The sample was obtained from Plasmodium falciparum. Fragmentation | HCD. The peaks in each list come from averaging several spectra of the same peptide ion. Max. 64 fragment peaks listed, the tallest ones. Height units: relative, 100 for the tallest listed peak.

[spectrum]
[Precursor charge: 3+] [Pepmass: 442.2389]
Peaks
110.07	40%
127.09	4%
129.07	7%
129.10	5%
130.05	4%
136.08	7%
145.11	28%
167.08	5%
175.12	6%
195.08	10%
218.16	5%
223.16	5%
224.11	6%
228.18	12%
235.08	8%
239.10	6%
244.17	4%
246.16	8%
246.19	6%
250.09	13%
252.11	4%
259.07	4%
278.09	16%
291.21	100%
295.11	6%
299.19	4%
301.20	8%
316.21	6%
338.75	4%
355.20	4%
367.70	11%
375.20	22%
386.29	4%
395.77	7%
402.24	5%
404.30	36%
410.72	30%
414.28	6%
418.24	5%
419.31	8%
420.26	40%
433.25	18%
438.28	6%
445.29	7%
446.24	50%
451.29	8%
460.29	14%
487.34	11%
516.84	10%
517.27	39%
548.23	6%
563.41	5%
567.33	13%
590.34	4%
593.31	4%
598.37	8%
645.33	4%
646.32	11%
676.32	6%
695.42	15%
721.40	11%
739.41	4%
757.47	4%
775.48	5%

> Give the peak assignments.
{"291.21": "y_1", "404.30": "y_2", "246.16": "b_1", "375.20": "b_2", "446.24": "b_3", "517.27": "b_4", "646.32": "b_5", "386.29": "y_2-H2O", "487.34": "y_3-CH4SO", "218.16": "a_1", "418.24": "a_3", "145.11": "tag ion"}

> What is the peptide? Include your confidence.
[+144.1021]-TEAAEQM[+15.9949]LK[+144.1021] [99%]

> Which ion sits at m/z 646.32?
m/z 646.32: b_5, the first 5 residues (TEAAE), charge 1+.

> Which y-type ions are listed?
y1 and y2.

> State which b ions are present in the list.
b1, b2, b3, b4 and b5.